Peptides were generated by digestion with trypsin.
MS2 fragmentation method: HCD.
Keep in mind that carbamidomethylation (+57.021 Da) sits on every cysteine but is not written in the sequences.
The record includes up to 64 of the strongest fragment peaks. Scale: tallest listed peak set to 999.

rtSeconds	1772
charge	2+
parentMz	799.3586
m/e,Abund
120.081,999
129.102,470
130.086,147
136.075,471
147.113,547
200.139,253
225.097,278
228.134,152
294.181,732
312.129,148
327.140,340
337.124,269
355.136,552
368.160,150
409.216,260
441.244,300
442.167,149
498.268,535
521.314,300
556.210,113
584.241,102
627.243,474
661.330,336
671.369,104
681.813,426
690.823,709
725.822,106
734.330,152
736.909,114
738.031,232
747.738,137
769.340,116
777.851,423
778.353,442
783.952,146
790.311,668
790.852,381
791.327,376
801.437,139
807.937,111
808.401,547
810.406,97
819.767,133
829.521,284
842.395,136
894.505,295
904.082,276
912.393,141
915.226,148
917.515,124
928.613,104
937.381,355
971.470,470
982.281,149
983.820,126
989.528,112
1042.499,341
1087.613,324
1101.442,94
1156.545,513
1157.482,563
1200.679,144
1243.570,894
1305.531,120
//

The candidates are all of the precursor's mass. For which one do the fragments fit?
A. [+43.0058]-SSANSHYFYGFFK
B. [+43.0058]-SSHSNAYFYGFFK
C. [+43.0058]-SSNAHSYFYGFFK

[+43.0058]-SSHSNAYFYGFFK, labeled B. For the b and y ions, the match counts are 13 for A, 19 for B and 13 for C.

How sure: almost certain
Assigned peaks: 120.081 imm(F), 129.102 y1-H2O, 130.086 y1-NH3, 136.075 imm(Y), 147.113 y1, 225.097 SH internal, 294.181 y2, 312.129 SHS internal, 327.140 a3, 337.124 b3-H2O, 355.136 b3, 368.160 FYG internal, 441.244 y3, 442.167 b4, 498.268 y4, 556.210 b5, 627.243 b6, 661.330 y5, 681.813 y11-H2O(2+), 690.823 y11(2+), 725.822 y12-NH3(2+), 734.330 y12(2+), 790.311 b7, 790.852 precursor-NH3(2+), 808.401 y6, 937.381 b8, 971.470 y7, 1042.499 y8, 1156.545 y9, 1157.482 b10, 1243.570 y10